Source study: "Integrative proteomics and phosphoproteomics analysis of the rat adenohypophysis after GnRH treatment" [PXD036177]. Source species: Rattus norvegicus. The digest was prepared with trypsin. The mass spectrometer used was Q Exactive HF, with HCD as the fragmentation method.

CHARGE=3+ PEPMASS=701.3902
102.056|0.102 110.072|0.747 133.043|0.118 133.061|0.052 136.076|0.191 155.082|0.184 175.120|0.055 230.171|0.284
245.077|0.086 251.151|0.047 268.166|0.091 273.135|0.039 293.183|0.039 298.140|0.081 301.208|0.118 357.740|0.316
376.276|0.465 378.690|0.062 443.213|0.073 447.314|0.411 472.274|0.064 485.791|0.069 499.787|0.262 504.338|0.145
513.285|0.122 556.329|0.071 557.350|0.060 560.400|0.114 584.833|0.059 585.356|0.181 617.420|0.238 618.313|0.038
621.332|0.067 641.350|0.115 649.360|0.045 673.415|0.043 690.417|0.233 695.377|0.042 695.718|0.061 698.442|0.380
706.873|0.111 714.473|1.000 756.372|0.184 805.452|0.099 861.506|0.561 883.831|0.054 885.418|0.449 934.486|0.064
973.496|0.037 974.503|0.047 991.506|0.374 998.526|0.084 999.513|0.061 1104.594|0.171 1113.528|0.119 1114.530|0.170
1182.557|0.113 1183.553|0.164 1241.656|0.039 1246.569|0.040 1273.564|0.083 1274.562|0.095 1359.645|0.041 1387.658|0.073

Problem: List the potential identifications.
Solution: (tmt)-QNILYHLGEDWQK(tmt)
How sure: 0.99

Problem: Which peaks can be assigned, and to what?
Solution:
| m/z | ion |
|---|---|
| 376.276 | y1 |
| 504.338 | y2 |
| 690.417 | y3 |
| 805.452 | y4 |
| 934.486 | y5 |
| 991.506 | y6 |
| 1104.594 | y7 |
| 1241.656 | y8 |
| 621.332 | y8++ |
| 472.274 | b2 |
| 585.356 | b3 |
| 698.442 | b4 |
| 861.506 | b5 |
| 499.787 | b6++ |
| 556.329 | b7++ |
| 584.833 | b8++ |
| 649.360 | b9++ |
| 706.873 | b10++ |
| 973.496 | y6-H2O |
| 695.377 | parent-H2O+++ |
| 695.718 | parent-NH3+++ |
| 245.077 | int. ED |
| 251.151 | int. HL |
| 102.056 | immonium E |
| 110.072 | immonium H |
| 136.076 | immonium Y |
| 230.171 | intact tag |

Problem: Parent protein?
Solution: Centromere/kinetochore protein zw10 homolog (Zw10, Q4V8C2), residues 171 to 183.

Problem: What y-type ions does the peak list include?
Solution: y1, y2, y3, y4, y5, y6, y7 and y8.

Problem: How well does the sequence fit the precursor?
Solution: The calculated m/z is 701.3860, so the error is +6.0 ppm.